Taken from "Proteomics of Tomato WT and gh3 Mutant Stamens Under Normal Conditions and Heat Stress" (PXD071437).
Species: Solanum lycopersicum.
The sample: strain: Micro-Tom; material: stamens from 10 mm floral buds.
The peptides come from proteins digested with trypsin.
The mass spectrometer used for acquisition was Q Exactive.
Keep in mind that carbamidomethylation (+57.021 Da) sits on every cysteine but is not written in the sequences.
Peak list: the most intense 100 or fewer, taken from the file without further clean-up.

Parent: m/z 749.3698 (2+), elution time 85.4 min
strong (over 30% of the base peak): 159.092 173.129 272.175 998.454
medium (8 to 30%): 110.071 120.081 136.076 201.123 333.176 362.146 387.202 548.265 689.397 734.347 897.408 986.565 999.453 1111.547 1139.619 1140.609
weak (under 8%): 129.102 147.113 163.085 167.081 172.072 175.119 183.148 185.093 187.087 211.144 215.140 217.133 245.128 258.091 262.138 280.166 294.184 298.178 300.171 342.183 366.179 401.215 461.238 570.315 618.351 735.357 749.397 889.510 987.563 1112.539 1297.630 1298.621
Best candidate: SIWITYWSQADK [secure]
Formula: C71H100N16O20 | Precursor error: -3.3 ppm | Intensity explained: 69% | Cleavages seen: 10 of 11 | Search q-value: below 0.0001 | Protein's organism: Solanum lycopersicum | Order not fixed by the main ion series: S1-I2
Matched peaks: 129.102 -> y1-H2O; 136.076 -> imm Y; 147.113 -> y1; 159.092 -> imm W; 173.129 -> a2; 201.123 -> b2; 215.140 -> IT internal; 262.138 -> y2; 272.175 -> IW-CO internal; 300.171 -> IW internal; 333.176 -> y3; 387.202 -> b3; 401.215 -> WIT internal; 461.238 -> y4; 548.265 -> y5; 734.347 -> y6; 735.357 -> y6 isotope; 897.408 -> y7; 998.454 -> y8; 999.453 -> y8 isotope; 1111.547 -> y9; 1297.630 -> y10